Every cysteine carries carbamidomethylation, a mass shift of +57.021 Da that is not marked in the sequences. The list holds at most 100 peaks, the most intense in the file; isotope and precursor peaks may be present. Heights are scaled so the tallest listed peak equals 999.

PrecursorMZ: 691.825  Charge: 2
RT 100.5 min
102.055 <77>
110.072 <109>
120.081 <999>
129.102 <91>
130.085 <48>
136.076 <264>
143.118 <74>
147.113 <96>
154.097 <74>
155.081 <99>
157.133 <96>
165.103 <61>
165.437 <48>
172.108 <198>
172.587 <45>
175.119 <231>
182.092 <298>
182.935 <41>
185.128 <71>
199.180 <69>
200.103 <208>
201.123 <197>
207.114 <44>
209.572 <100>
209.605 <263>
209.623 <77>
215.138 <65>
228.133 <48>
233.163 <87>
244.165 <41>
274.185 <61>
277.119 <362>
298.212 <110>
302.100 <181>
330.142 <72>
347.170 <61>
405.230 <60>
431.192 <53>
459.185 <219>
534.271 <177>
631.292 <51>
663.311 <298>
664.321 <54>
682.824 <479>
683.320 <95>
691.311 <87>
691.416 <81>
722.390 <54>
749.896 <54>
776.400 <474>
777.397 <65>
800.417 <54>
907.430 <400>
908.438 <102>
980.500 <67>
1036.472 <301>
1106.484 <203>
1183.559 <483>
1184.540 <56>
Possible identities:
  QAFEMLEEMVR: 99%
Formula: C59H95N15O19S2; Calculated mass: 1381.6370 Da; Matched intensity: 64%; Backbone bonds with an ion: 9 of 10; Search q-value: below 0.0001; Precursor neutral mass: 1381.635 Da
Annotation: 102.055 -> Imm-E | 120.081 -> Imm-F | 172.108 -> a2 | 175.119 -> y1 | 182.092 -> b2-H2O | 200.103 -> b2 | 274.185 -> y2 | 277.119 -> int FE | 330.142 -> b3-NH3 | 347.170 -> b3 | 405.230 -> y3 | 459.185 -> b4-NH3 | 534.271 -> y4 | 663.311 -> y5 | 664.321 -> y5 M+1 | 682.824 -> precursor-H2O^2 | 683.320 -> precursor-H2O^2 M+1 | 776.400 -> y6 | 777.397 -> y6 M+1 | 907.430 -> y7 | 908.438 -> y7 M+1 | 1036.472 -> y8 | 1183.559 -> y9

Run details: The sample originates from Arabidopsis thaliana. The sample: strain: Columbia-0; genotype: wild type. The digesting enzyme was trypsin. For these measurements the instrument was Q Exactive HF and fragmentation was done by HCD.